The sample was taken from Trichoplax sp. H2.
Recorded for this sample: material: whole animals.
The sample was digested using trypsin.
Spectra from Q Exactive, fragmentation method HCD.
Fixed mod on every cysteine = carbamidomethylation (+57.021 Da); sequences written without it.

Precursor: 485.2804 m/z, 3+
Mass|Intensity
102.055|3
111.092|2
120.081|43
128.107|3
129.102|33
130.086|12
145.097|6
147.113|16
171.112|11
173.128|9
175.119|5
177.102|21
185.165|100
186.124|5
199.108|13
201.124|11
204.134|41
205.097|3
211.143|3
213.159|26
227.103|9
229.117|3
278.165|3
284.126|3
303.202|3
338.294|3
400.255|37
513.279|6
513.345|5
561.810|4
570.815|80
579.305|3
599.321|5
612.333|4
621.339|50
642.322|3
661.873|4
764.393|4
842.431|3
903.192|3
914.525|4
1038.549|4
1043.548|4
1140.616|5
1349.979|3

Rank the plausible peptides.
1. IVTPEGTKDIPVGK - 0.99

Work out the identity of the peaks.
  147.11 y1
  204.13 y2
  303.20 y3
  400.26 y4
  914.53 y9
  1140.62 y11
  570.82 y11++
  621.34 y12++
  213.16 b2
  129.10 y1-H2O
  130.09 y1-NH3
  186.12 y2-H2O
  513.28 y10-H2O++
  561.81 y11-H2O++
  612.33 y12-H2O++
  661.87 y13-H2O++
  185.17 a2
  171.11 internal TP-CO
  173.13 internal VT-CO
  199.11 internal TP
  201.12 internal VT
  211.14 internal IP
  227.10 internal PE
  229.12 internal DI
  284.13 internal PEG
  102.06 imm E

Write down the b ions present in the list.
b2.